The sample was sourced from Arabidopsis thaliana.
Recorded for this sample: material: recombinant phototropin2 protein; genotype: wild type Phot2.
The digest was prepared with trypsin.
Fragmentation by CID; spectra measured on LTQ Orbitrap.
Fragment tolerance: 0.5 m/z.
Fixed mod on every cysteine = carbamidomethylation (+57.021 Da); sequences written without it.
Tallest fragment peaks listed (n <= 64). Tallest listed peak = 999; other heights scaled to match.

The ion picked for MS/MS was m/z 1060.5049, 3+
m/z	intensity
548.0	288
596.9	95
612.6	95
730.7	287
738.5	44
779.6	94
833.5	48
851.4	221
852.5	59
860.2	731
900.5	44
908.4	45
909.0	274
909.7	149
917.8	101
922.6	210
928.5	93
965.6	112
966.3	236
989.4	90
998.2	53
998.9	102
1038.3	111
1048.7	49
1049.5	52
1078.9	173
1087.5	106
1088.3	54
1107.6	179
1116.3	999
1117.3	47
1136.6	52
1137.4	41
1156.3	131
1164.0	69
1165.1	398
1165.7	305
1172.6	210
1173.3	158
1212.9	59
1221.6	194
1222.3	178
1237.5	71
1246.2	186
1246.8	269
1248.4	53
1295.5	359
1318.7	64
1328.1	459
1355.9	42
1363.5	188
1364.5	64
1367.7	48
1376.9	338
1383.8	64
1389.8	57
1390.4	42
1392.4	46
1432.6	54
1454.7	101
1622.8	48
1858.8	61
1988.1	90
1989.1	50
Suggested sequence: GELQYFIGVQLDGSDHVEPLQNRLS[Phospho]ER
Chance of being right: 90%
Monoisotopic mass: 3178.5085 Da
Mass error: -4.9 ppm
Cleavages seen: 11 of 26
Marked peaks:
548.0	288	unassigned
596.9	95	y9^2+
612.6	95	y10-98^2+
730.7	287	y12-98^2+
738.5	44	b6
779.6	94	y12^2+
833.5	48	b7-18
851.4	221	b7
852.5	59	b7 iso1
860.2	731	y15-98^2+
900.5	44	unassigned
908.4	45	b8
909.0	274	y15^2+
909.7	149	unassigned
917.8	101	y16-98^2+
922.6	210	unassigned
928.5	93	y24-98^3+
965.6	112	y7-17
966.3	236	y16^2+
989.4	90	b9-18
998.2	53	unassigned
998.9	102	y25^3+
1038.3	111	y18-98^2+
1048.7	49	unassigned
1049.5	52	unassigned
1078.9	173	unassigned
1087.5	106	unassigned
1088.3	54	unassigned
1107.6	179	a10
1116.3	999	y20-98^2+
1117.3	47	unassigned
1136.6	52	y19^2+
1137.4	41	unassigned
1156.3	131	y20-18^2+
1164.0	69	unassigned
1165.1	398	y20^2+
1165.7	305	unassigned
1172.6	210	y21-98^2+
1173.3	158	unassigned
1212.9	59	unassigned
1221.6	194	y21^2+
1222.3	178	unassigned
1237.5	71	unassigned
1246.2	186	y22-98^2+
1246.8	269	unassigned
1248.4	53	unassigned
1295.5	359	y22^2+
1318.7	64	unassigned
1328.1	459	y23-98^2+
1355.9	42	unassigned
1363.5	188	b12
1364.5	64	b12 iso1
1367.7	48	y23-18^2+
1376.9	338	y23^2+
1383.8	64	unassigned
1389.8	57	b25-98^2+
1390.4	42	unassigned
1392.4	46	unassigned
1432.6	54	unassigned
1454.7	101	unassigned
1622.8	48	b15
1858.8	61	b17
1988.1	90	b18
1989.1	50	b18 iso1